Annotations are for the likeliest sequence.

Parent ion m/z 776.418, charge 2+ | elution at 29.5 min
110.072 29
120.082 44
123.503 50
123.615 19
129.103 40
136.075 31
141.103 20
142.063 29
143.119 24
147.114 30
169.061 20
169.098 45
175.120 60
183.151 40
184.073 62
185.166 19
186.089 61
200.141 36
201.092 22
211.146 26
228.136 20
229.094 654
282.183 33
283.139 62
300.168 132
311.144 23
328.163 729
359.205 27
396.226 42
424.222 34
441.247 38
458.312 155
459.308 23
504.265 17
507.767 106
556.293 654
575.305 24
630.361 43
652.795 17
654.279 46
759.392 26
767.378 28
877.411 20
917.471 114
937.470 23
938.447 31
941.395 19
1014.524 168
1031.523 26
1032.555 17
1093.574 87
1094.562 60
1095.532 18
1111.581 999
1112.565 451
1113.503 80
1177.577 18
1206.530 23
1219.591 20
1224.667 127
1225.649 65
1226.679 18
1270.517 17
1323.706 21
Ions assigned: 175.120 y1+, 183.151 int(LP-CO), 211.146 int(LP), 229.094 b2+, 300.168 a3+, 328.163 b3+, 424.222 b4-NH3+, 441.247 b4+, 458.312 y4+, 507.767 y10++, 556.293 y11++, 630.361 y6+, 917.471 y9+, 1014.524 y10+, 1093.574 y11-H2O+, 1094.562 y11-NH3+, 1111.581 y11+, 1224.667 y12+
Proposed peptides:
1) (+57.02)-GNVLPPGTEGDIGIR (moderate)
Observed mass: 1550.821 Da

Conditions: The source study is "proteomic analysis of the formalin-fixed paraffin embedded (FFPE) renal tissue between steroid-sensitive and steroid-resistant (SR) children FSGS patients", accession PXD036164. The sample derives from Homo sapiens. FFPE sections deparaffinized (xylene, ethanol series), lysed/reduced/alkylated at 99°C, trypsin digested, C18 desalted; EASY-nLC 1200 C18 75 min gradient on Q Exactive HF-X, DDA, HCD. Recorded for this sample: material: kidney biopsy, formalin-fixed paraffin-embedded; clinical group: focal segmental glomerulosclerosis (children). Proteins were digested with trypsin. Fragmented by HCD.